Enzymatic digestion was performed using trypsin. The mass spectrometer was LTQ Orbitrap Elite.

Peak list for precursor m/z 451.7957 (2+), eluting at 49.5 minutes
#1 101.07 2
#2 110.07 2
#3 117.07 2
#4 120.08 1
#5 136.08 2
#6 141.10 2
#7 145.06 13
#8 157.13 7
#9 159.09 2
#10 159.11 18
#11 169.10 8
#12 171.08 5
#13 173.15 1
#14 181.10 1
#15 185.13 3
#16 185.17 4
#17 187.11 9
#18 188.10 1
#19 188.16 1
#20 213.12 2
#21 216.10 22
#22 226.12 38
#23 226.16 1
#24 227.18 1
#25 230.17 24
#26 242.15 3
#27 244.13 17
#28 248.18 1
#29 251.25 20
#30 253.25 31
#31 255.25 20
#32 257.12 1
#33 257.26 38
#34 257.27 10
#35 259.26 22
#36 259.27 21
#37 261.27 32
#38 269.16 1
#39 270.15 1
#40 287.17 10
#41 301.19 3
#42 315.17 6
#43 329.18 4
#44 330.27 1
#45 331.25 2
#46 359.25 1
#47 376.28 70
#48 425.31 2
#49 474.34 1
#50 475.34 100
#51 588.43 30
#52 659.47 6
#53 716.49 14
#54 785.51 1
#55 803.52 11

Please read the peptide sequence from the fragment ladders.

The precursor m/z of 451.7957 at charge 2+ translates to a neutral mass of 901.577 Da.

y-ion ladder, read starting at the C-terminus, from H2O plus a proton (19.018):
y1 376.28: +357.26 = K(+229.16)
y2 475.34: +99.06 = V
y3 588.43: +113.09 = L/I
y4 659.47: +71.04 = A
y5 716.49: +57.02 = G
y6 803.52: +87.03 = S
Gap between the last y ion and the whole peptide (MH+): 99.06 = V

b ladder as read from the N-terminus, with a proton (1.007) as the base:
b2 187.11: +186.10 = a gap consistent with S + V
b3 244.13: +57.02 = G
b4 315.17: +71.04 = A
Spacing between the final b ion and MH+ minus water: 569.40 = residues not identified by this step

VSGAIVK(tmt) is the matched peptide, and its calculated mass is 901.580 Da. These steps cannot tell L from I.

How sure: 0.90
Ion assignments: [(117.07, "int(SG-CO)"), (145.06, "int(SG)"), (157.13, "int(AI-CO)"), (159.11, "a(2)"), (169.10, "b(2)-H2O"), (185.13, "int(AI)"), (187.11, "b(2)"), (216.10, "int(SGA)"), (226.12, "b(3)-H2O"), (230.17, "intact tag"), (242.15, "int(GAI)"), (244.13, "b(3)"), (287.17, "a(4)"), (315.17, "b(4)"), (329.18, "int(SGAI)"), (359.25, "y(1)-NH3"), (376.28, "y(1)"), (475.34, "y(2)"), (588.43, "y(3)"), (659.47, "y(4)"), (716.49, "y(5)"), (785.51, "y(6)-H2O"), (803.52, "y(6)")]